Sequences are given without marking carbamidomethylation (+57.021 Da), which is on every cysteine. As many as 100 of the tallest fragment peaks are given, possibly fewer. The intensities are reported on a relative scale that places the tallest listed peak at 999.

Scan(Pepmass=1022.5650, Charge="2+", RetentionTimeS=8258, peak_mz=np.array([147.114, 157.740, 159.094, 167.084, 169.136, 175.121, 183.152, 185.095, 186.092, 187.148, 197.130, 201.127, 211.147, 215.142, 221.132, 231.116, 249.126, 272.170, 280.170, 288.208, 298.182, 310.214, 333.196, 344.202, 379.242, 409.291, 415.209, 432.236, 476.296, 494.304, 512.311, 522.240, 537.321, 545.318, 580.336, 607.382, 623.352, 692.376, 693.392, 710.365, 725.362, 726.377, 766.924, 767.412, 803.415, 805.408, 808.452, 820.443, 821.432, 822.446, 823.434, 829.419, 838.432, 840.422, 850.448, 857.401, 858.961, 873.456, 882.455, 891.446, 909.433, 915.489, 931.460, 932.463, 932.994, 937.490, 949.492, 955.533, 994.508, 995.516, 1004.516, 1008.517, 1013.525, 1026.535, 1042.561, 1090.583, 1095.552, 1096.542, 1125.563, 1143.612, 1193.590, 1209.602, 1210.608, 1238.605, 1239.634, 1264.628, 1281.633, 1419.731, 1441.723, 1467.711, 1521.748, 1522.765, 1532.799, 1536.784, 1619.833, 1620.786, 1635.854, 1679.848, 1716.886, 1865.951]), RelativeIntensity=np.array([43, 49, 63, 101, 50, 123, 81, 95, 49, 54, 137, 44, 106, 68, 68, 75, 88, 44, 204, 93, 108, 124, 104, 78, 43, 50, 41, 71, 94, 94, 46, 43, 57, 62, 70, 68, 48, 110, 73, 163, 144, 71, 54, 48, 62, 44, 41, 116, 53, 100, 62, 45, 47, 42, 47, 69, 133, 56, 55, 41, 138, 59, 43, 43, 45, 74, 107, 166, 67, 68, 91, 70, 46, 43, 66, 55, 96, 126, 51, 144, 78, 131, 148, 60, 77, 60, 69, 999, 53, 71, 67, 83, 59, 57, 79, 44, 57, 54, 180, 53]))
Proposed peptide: LTLPSLPLNSADEIYELR
Confidence: 0.99
Molecular formula: C92H150N22O30; Precursor mass error: +13.0 ppm; Matched intensity: 42%; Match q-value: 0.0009; Protein match: CD109 antigen (CD109, Q6YHK3); Protein's organism: Homo sapiens; Neutral mass: 2043.115 Da
Explained peaks:
| m/z | ion |
|---|---|
| 1419.731 | y12 |
| 280.170 | internal-LPS-H2O |
| 1716.886 | y15 |
| 710.365 | y12++ |
| 1210.608 | y10 M+1 |
| 197.130 | b2-H2O |
| 858.961 | y15++ |
| 1209.602 | y10 |
| 310.214 | b3-H2O |
| 175.121 | y1 |
| 298.182 | internal-LPS |
| 822.446 | y6 |
| 1095.552 | y9 |
| 494.304 | b5-H2O |
| 288.208 | y2 |
| 1619.833 | y14 |
| 937.490 | y7 |
| 693.392 | y5 |
| 1008.517 | y8 |
| 215.142 | b2 |
| 607.382 | b6-H2O |
| 1532.799 | y13 |
| 915.489 | y16++ |
| 187.148 | a2 |
| 766.924 | y13++ |
| 850.448 | y15-NH3++ |
| 512.311 | b5 |
| 805.408 | y6-NH3 |

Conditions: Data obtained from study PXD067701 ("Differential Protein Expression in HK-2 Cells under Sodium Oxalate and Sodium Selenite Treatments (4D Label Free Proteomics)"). The sample was obtained from Homo sapiens. Experimental condition: strain: HK-2; material: cells. The proteins were cleaved with trypsin. Run on Q Exactive, fragmented with HCD.